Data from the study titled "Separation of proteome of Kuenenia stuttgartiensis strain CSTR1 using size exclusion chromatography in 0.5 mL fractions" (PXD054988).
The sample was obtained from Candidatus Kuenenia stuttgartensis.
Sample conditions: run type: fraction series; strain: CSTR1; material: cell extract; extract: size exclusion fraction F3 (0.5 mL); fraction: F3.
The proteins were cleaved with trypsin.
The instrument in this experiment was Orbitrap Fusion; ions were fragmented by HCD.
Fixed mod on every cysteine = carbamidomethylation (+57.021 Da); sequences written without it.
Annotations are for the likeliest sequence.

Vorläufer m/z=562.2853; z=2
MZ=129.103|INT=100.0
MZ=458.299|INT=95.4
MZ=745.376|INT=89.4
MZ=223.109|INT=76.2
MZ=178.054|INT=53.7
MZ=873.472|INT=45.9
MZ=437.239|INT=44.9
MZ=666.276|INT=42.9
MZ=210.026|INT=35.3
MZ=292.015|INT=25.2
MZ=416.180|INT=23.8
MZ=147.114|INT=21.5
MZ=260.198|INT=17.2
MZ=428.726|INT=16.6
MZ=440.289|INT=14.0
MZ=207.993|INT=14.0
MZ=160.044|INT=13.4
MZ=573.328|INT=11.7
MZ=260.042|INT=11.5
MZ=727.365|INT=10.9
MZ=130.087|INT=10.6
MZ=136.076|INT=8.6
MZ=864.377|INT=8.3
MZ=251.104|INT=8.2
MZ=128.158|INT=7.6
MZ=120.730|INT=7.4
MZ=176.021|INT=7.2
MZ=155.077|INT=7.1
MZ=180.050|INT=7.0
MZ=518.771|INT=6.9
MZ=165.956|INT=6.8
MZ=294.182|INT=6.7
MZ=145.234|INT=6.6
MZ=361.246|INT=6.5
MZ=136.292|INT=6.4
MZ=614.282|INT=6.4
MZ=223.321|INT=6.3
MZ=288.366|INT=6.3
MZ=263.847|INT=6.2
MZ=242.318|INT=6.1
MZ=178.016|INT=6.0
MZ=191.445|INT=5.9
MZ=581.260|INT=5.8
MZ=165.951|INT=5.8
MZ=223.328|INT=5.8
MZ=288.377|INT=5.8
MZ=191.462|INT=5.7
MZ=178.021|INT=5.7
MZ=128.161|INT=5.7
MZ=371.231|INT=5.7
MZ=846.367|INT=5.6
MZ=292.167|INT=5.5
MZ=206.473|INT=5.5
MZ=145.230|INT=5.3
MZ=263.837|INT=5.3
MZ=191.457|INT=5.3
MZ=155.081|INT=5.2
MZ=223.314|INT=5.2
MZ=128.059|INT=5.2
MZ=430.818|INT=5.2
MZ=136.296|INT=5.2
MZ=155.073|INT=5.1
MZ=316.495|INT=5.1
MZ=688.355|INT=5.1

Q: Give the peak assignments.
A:
129.103: y(1)-H2O+
130.087: y(1)-NH3+
136.076: imm(Y)
147.114: y(1)+
223.109: a(2)+
251.104: b(2)+
260.198: y(2)+
292.167: internal YK
361.246: y(3)+
416.180: internal KGDD
428.726: y(8)-NH3++
437.239: y(8)++
440.289: y(4)-H2O+
458.299: y(4)+
518.771: y(9)++
573.328: y(5)+
666.276: b(6)+
688.355: y(6)+
727.365: y(7)-H2O+
745.376: y(7)+
846.367: b(8)-H2O+
864.377: b(8)+
873.472: y(8)+

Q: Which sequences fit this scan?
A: SYKGDDPTLK
Conf.: firm, 99%
Runners-up: none